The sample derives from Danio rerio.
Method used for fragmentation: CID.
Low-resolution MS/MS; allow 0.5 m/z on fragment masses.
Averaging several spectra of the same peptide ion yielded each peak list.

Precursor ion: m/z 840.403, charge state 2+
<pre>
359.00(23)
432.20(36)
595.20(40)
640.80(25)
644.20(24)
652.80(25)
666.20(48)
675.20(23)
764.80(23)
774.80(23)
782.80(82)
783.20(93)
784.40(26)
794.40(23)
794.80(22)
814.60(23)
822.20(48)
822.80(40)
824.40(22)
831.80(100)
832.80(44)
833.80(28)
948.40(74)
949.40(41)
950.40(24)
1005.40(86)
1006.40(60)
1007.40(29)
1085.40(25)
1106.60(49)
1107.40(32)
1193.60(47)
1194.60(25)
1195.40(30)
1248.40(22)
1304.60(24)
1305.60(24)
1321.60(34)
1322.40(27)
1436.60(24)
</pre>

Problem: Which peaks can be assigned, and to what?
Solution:
432.20	y4
595.20	y5
666.20	y6
794.40	y7
948.40	y9
1005.40	y10
1106.60	y11
1193.60	y12
1321.60	y13
1436.60	y14
783.20	y15^2
359.00	b3
675.20	b6
1085.40	b11
1248.40	b12
1304.60	y13-NH3
831.80	p-H2O^2
949.40	y9 M+1
1006.40	y10 M+1
1107.40	y11 M+1
1194.60	y12 M+1
1305.60	y13-NH3 M+1
1322.40	y13 M+1

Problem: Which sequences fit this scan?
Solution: DKDQSTGPGQAYSIGR
How sure: 0.99